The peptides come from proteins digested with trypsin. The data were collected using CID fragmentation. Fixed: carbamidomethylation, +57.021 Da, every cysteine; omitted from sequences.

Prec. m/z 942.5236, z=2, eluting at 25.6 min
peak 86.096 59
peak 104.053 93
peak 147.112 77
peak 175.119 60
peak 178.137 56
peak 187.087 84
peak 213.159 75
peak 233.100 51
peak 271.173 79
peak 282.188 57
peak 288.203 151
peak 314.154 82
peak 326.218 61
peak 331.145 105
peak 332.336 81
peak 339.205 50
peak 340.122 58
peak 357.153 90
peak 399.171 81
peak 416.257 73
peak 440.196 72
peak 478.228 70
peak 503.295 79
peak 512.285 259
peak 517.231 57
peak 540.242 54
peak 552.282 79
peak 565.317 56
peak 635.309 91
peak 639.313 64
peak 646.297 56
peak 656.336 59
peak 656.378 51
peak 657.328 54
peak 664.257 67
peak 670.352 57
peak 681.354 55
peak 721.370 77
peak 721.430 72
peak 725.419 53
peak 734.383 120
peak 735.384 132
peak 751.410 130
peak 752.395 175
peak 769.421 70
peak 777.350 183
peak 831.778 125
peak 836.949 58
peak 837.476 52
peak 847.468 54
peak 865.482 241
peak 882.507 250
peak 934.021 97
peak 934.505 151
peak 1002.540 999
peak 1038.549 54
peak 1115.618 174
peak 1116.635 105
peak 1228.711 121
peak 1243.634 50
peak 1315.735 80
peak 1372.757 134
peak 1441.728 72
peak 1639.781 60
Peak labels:
175.119 y1
288.203 y2
416.257 y3
503.295 y4
1002.540 y9
1115.618 y10
1228.711 y11
1315.735 y12
1372.757 y13
213.159 b2
512.285 b5
656.336 b7
769.421 b8
882.507 b9
271.173 y2-NH3
656.378 y6-NH3
552.282 b6-NH3
639.313 b7-NH3
751.410 b8-H2O
752.395 b8-NH3
865.482 b9-NH3
934.021 precursor-NH3^2
357.153 int(NNAG)
86.096 immonium L/I
104.053 immonium M
Ranking:
#1 VLNNAGSLIPTMAVSQLR, 0.99
Modified residues: none | Calculated monoisotopic mass: 1883.0299 Da | Cleavages seen: 10 of 17 | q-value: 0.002 | Neutral mass: 1883.033 Da | Specificity: one end was not made by the enzyme